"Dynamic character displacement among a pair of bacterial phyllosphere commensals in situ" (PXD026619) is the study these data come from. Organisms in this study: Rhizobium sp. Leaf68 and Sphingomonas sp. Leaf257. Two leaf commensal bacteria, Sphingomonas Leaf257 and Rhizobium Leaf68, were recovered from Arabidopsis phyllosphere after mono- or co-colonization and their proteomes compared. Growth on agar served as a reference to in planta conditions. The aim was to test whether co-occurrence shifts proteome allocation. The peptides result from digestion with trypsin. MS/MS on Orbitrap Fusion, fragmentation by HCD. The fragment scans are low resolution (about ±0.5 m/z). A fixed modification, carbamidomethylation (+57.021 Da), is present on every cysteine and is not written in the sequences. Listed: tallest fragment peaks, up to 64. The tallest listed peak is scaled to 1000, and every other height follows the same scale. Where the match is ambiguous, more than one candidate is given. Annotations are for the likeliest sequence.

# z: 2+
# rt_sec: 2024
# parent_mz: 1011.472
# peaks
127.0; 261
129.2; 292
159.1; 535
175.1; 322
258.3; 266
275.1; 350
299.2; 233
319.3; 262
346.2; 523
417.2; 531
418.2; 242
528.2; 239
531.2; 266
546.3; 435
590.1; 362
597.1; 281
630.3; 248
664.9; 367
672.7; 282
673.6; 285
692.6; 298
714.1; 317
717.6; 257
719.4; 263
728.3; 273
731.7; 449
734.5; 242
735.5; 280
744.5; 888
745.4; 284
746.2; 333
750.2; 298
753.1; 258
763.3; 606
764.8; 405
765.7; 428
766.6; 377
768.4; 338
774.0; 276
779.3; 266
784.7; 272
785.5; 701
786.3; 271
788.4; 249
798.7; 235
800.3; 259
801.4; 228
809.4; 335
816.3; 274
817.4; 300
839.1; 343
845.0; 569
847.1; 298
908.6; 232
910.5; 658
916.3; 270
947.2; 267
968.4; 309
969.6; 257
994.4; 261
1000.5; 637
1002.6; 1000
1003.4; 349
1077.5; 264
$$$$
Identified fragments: a2 175.1; y2 275.1; y3 346.2; y4 417.2; y5-18 528.2; b6-18 531.2; y5 546.3; y16(2+) 816.3; y17(2+) 845.0; y18(2+) 910.5; a11 994.4; y9 1000.5; precursor-18(2+) 1002.6
Candidates, best first:
  AMMGTGEATGDNRAIEAAQK, firm, 99%
Modifications: none
Calculated mass: 2020.9306 Da
Intensity explained: 27%
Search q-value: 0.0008